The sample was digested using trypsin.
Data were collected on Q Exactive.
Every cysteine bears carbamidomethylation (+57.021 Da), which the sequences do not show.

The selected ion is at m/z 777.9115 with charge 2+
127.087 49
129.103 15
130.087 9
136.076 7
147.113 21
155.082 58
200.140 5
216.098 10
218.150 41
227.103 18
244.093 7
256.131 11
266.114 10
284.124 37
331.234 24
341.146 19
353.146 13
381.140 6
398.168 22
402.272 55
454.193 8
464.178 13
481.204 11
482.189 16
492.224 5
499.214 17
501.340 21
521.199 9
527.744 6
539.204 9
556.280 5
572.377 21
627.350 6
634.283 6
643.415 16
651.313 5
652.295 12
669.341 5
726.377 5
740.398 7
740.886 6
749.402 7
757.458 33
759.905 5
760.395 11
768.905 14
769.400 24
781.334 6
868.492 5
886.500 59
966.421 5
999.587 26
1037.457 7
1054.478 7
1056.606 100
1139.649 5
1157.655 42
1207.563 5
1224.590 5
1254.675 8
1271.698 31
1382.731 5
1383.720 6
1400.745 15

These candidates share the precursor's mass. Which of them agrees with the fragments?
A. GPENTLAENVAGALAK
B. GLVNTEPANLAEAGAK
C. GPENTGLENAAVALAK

C.

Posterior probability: 99%
Explained peaks: 147.113: y1 | 218.150: y2 | 331.234: y3 | 402.272: y4 | 501.340: y5 | 572.377: y6 | 643.415: y7 | 757.458: y8 | 886.500: y9 | 999.587: y10 | 1056.606: y11 | 1157.655: y12 | 1271.698: y13 | 1400.745: y14 | 749.402: y15²⁺ | 155.082: b2 | 284.124: b3 | 398.168: b4 | 499.214: b5 | 1054.478: b11 | 1224.590: b13 | 129.103: y1-H2O | 130.087: y1-NH3 | 200.140: y2-H2O | 868.492: y9-H2O | 1139.649: y12-H2O | 1254.675: y13-NH3 | 627.350: y13-H2O²⁺ | 1382.731: y14-H2O | 1383.720: y14-NH3 | 740.398: y15-H2O²⁺ | 740.886: y15-NH3²⁺ | 266.114: b3-H2O | 381.140: b4-NH3 | 481.204: b5-H2O | 482.189: b5-NH3 | 651.313: b7-H2O | 652.295: b7-NH3 | 781.334: b8-NH3 | 966.421: b10-NH3 | 1037.457: b11-NH3 | 1207.563: b13-NH3 | 127.087: a2 | 256.131: a3 | 768.905: p-H2O²⁺ | 769.400: p-NH3²⁺ | 216.098: int(NT) | 227.103: int(PE) | 244.093: int(EN) | 341.146: int(PEN)